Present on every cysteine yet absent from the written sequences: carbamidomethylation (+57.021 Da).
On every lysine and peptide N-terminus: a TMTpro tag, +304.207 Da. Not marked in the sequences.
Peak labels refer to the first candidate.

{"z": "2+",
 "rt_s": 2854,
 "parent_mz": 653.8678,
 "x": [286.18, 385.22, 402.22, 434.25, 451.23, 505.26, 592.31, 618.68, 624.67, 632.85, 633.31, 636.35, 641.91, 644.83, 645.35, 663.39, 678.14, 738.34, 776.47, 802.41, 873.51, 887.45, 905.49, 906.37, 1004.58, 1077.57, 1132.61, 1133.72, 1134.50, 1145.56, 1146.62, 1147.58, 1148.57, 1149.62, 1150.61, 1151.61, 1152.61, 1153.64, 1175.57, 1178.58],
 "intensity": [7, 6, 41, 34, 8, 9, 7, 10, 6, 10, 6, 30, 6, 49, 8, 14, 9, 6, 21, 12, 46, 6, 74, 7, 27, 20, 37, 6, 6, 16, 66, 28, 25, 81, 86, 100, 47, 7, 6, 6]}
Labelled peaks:
y(3) +VQR	402.22
y(7)	802.41
y(8) +A	873.51
b(1) +E	434.25
b(2) +A	505.26
b(3) +S	592.31
b(4) +A	663.39
b(5) +L	776.47
b(6) +E	905.49
b(7) +V	1004.58
b(8) +Q	1132.61
y(2)-NH3	286.18
y(3)-NH3	385.22
b(6)-H2O	887.45
precursor-H2O++	644.83
b(6) 13C	906.37
b(8) 13C	1133.72
Putative peptide: EASALEVQR (confident, 99%)
Molecular formula: C49[13C]7H96N14[15N]2O19
Matched intensity: 41%
Cleavages seen: 8 of 8
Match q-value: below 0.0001
Source protein: Pup--protein ligase (pafA, A0ABY3WNA6)
Position in protein: 272-280
Observed mass: 1305.721 Da
Order taken from the database: none

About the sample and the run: Taxonomy: Streptomyces formicae. Experimental condition: material: whole-cell biomass; medium: SFM agar; time: 5 days growth. Proteins were proteolysed with trypsin. Recorded with CID fragmentation (instrument: Orbitrap Eclipse). MS2 resolution: low (0.5 m/z tolerance).